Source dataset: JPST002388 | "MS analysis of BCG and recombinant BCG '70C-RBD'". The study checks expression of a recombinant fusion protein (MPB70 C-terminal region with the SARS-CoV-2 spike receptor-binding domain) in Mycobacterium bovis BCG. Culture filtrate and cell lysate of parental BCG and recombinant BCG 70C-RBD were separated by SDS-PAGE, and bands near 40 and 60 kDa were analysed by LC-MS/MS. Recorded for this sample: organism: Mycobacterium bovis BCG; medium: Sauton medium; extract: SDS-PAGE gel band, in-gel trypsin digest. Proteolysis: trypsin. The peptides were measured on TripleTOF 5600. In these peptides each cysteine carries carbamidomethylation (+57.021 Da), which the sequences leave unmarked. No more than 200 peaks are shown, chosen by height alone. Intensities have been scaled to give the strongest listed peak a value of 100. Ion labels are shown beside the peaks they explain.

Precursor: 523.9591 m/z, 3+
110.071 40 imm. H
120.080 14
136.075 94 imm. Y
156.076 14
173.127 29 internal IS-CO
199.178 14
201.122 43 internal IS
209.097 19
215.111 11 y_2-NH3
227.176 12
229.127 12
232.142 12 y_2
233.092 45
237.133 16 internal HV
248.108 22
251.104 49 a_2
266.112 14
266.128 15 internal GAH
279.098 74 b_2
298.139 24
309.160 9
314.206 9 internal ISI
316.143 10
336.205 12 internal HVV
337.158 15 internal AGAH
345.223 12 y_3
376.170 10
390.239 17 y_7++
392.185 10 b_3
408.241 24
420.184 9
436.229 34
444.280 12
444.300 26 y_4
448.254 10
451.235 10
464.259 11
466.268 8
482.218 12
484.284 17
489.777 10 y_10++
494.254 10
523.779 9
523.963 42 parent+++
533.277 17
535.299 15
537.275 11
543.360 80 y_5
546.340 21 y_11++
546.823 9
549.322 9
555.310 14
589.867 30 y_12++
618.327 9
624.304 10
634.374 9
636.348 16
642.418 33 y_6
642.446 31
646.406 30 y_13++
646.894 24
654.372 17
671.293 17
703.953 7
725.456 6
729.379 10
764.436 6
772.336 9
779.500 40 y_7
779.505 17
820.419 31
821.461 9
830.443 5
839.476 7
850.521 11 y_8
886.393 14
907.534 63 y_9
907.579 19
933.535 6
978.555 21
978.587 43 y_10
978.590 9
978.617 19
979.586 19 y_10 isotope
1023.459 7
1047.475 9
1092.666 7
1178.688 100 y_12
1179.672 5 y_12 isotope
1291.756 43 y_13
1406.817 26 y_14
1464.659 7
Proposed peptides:
* YDISIAGAHVVVIGR | strong
Modified residues: none
Molecular formula: C71H116N20O20
Error: -7.6 ppm
Backbone bonds with an ion: 13 of 14
Observed mass: 1568.855 Da
Order taken from the database: G14-R15